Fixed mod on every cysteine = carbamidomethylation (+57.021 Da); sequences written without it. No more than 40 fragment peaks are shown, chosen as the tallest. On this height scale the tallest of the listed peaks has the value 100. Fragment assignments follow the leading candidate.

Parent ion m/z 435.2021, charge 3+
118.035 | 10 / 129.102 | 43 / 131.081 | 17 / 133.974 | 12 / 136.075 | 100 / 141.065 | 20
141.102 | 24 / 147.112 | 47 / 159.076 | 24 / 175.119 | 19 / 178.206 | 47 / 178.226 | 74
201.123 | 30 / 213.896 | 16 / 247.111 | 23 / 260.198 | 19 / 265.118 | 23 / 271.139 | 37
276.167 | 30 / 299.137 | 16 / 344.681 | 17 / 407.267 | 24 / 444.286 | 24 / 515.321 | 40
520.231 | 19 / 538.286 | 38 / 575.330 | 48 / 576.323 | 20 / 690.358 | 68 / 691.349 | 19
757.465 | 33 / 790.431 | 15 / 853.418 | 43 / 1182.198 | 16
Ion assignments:
| m/z | ion |
|---|---|
| 175.119 | y1 +R |
| 276.167 | y2 +T |
| 575.330 | y4 +GK[GG] |
| 690.358 | y5 +D |
| 853.418 | y6 +Y |
| 159.076 | b2 +GT |
| 141.065 | b2-H2O |
| 131.081 | a2 |
| 136.075 | Imm-Y |
What it could be: {"GTEYYDGK[GG]TR": 0.99}
Chemical formula: C55H82N16O21; Backbone bonds with an ion: 6 of 9; Species: Homo sapiens; Measured neutral mass: 1302.584 Da

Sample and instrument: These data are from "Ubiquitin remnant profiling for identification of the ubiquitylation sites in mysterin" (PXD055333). Derived from Homo sapiens. Experimental condition: strain: HEK293T; material: cells; extract: K-ε-GG ubiquitin remnant peptide enrichment. Proteolysis: trypsin. Instrument = Orbitrap Fusion Lumos; fragmentation = HCD.